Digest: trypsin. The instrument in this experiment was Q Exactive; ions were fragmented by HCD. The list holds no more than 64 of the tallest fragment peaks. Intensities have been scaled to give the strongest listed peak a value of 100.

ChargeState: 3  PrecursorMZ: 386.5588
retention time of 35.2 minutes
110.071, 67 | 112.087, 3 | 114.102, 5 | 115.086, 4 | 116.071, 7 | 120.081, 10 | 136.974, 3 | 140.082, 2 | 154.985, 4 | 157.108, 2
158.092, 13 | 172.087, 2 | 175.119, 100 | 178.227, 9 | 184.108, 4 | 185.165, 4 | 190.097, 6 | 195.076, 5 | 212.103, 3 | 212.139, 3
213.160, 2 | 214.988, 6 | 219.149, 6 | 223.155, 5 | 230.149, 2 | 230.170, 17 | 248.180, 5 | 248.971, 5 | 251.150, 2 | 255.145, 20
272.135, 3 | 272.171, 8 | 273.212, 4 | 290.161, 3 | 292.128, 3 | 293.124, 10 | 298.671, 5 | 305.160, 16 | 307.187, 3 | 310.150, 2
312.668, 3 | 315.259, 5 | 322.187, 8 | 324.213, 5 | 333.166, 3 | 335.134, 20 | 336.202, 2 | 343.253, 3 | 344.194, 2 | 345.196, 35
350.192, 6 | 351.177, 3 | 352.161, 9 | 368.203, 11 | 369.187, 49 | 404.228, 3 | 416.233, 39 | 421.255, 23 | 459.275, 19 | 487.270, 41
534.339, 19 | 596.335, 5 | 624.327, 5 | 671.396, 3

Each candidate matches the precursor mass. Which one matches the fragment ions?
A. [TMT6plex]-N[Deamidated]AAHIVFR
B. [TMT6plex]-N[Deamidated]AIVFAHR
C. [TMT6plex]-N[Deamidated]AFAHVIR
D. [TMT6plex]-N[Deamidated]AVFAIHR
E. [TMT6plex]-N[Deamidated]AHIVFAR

A, i.e. [TMT6plex]-N[Deamidated]AAHIVFR. Compare the matched b and y ions: 11 for A, 3 for B, 3 for C, 4 for D and 3 for E.

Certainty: 99%
What each peak is: [(110.071, "immonium H"), (112.087, "immonium R-NH3"), (120.081, "immonium F"), (157.108, "y1-H2O"), (158.092, "y1-NH3"), (175.119, "y1"), (185.165, "int IV-CO"), (213.160, "int IV"), (223.155, "int HI-CO"), (230.170, "whole tag"), (251.150, "int HI"), (305.160, "y2-NH3"), (312.668, "b4 2+"), (322.187, "y2"), (336.202, "y5 2+"), (345.196, "b1"), (404.228, "y3-NH3"), (416.233, "b2"), (421.255, "y3"), (459.275, "a3"), (487.270, "b3"), (534.339, "y4"), (596.335, "a4"), (624.327, "b4"), (671.396, "y5")]